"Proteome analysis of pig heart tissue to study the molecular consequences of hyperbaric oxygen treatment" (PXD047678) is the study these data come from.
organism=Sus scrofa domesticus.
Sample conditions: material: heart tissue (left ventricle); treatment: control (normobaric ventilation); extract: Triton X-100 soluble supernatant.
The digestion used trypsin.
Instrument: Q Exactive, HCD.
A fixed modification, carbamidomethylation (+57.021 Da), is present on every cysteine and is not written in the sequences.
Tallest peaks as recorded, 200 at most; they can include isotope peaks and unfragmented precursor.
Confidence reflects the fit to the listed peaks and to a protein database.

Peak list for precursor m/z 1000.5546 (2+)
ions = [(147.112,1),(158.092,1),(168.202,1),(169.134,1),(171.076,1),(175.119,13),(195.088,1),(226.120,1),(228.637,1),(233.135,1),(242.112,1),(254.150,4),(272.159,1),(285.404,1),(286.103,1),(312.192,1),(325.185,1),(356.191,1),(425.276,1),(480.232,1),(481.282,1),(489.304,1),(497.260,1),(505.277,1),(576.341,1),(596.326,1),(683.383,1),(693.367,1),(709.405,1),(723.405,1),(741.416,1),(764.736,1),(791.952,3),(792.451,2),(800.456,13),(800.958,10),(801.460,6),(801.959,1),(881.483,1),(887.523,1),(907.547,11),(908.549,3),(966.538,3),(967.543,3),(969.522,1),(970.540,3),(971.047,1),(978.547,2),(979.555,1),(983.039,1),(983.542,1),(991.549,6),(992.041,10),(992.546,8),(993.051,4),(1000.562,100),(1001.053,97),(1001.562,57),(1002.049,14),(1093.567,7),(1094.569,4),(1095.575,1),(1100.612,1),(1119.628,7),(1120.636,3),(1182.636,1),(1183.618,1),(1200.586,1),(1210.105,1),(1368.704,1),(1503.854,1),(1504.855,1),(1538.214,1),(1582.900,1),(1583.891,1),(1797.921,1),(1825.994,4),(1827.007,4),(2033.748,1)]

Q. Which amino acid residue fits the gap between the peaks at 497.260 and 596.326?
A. The interval measures 99.066 and matches valine (V), residue mass 99.068.

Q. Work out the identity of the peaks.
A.
ion	m/z
y1+	175.119
y5+	497.260
y6+	596.326
y7+	709.405
y9+	907.547
y11+	1119.628
y15++	800.456
b3+	272.159
b8+	881.483
b9+	978.547
b10+	1093.567
b14+	1503.854
b18+	1825.994
y1-NH3+	158.092
y5-NH3+	480.232
y15-NH3++	791.952
b3-H2O+	254.150
precursor-H2O++	991.549
precursor-NH3++	992.041
precursor++	1000.562
int. GH	195.088
int. PVQ	325.185
int. PVQRPD	693.367
y15-NH3++ M+1	792.451
y15++ M+1	800.958
y15++ M+2	801.460
y15++ M+3	801.959
y9+ M+1	908.549
b9+ M+1	979.555
precursor-NH3++ M+1	992.546
precursor-NH3++ M+2	993.051
b10+ M+1	1094.569
b10+ M+2	1095.575
y11+ M+1	1120.636
b14+ M+1	1504.855
b18+ M+1	1827.007

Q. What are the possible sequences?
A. GTLEPVQRPDVVLVGAGHR, probability 99%